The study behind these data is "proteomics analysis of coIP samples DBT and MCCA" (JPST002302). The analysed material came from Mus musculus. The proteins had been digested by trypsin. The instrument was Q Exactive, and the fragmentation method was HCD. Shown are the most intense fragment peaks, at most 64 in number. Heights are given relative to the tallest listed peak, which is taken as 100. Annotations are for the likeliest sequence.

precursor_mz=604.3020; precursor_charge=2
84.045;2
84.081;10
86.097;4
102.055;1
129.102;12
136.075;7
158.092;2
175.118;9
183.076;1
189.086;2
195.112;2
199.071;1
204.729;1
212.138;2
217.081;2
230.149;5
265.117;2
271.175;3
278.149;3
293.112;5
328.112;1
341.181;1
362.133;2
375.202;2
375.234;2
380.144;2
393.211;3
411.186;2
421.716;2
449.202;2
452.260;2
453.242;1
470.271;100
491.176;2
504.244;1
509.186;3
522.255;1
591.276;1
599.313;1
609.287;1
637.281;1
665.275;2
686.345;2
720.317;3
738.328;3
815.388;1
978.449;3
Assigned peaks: 84.045 = immonium E-H2O | 84.081 = immonium K-NH3 | 86.097 = immonium L/I | 102.055 = immonium E | 136.075 = immonium Y | 158.092 = y1-NH3 | 175.118 = y1 | 189.086 = int. TD-CO | 199.071 = int. TD-H2O | 212.138 = b2-H2O | 217.081 = int. TD | 230.149 = b2 | 265.117 = int. YE-CO | 293.112 = int. YE | 375.202 = b3-H2O | 393.211 = b3 | 411.186 = int. DAIQ(-17.03) | 452.260 = y4-H2O | 453.242 = y4-NH3 | 470.271 = y4 | 504.244 = b4-H2O | 509.186 = int. YETD | 522.255 = b4 | 686.345 = y6 | 720.317 = b6-H2O | 738.328 = b6 | 815.388 = y7 | 978.449 = y8
Ranking: {"TKYETDAIQ(-17.03)R": "medium, 70%", "something unlisted": "very low, 30%"}